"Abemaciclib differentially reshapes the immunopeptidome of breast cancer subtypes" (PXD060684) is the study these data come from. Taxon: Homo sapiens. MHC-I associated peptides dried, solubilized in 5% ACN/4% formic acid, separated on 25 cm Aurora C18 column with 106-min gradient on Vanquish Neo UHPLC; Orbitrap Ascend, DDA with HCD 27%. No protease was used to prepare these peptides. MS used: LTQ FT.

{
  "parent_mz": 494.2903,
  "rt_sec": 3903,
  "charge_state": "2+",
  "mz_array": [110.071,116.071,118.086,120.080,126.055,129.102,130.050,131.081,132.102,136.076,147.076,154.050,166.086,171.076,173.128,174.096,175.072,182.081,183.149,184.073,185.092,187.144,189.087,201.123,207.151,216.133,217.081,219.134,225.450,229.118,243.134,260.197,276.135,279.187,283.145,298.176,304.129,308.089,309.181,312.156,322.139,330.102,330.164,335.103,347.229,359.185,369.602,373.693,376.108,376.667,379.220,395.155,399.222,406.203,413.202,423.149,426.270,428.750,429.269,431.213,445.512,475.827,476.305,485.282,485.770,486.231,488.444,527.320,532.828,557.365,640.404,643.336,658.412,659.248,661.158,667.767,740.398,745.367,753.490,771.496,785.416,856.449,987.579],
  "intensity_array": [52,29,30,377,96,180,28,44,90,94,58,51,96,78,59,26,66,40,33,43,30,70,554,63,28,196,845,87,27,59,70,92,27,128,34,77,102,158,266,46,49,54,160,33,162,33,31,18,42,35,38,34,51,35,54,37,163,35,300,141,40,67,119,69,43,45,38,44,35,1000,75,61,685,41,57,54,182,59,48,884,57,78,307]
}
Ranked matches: {"SEITPISKL": "99%"}
PTMs: none; Formula: C44H78N10O15; Theoretical neutral mass: 986.5648 Da; Mass error: +1.2 ppm; Intensity explained: 56%; Cleavages seen: 6 of 8; Order taken from the database: S1-E2, P5-I6
Ions assigned: y5 (557.365), y7 (771.496), b2 (217.081), y6 (658.412), a2 (189.087), internal SK (216.133), internal PISK (426.270), y3 (347.229), b3 (330.164), b4 (431.213), y5(2+) (279.187), y2 (260.197), y1 (132.102), internal PIS (298.176), y6-H2O (640.404), internal EI (243.134), parent-H2O(2+) (485.282), internal IS (201.123), internal IS-CO (173.128), b4-H2O (413.202), internal TPIS (399.222), y7-H2O (753.490), b3-H2O (312.156)